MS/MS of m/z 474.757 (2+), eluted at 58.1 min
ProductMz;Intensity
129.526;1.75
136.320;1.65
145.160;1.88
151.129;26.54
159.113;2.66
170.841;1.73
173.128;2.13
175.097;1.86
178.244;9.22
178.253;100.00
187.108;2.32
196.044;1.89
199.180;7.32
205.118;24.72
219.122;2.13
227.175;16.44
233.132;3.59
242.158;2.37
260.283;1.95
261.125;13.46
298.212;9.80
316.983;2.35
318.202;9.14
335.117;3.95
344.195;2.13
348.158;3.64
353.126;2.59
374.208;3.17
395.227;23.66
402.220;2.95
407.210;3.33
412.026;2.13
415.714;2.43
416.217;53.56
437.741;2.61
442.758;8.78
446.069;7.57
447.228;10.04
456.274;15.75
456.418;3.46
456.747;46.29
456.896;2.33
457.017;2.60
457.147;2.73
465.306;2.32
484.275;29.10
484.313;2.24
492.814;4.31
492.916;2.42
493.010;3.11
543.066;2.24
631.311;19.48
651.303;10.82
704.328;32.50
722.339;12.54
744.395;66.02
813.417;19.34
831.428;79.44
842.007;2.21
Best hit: ILAGEM(+15.99)LSV (very strong, 99%)
Explained intensity: 51% | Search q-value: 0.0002 | From protein: T-complex protein 1 subunit gamma (CCT3, P49368) | Protein positions: 100-108 | Protein's organism: Homo sapiens | Observed mass: 947.499 Da | Stretches of unproven order: G4-E5
Peak assignments: 205.118 [y2+], 318.202 [y3+], 651.303 [y6+], 722.339 [y7+], 227.175 [b2+], 298.212 [b3+], 484.275 [b5+], 631.311 [b6+], 744.395 [b7+], 831.428 [b8+], 187.108 [y2-H2O+], 447.228 [y4-H2O+], 704.328 [y7-H2O+], 813.417 [b8-H2O+], 199.180 [a2+], 442.758 [parent-CH4SO++], 233.132 [internal M(+15.99)L-CO], 261.125 [internal M(+15.99)L], 348.158 [internal M(+15.99)LS]

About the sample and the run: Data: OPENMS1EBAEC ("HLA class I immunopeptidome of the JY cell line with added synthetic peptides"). The sample was prepared from Homo sapiens. Experimental condition: strain: JY cell line. The peptides were not produced by a protease digestion step. Ion dissociation was performed by CID.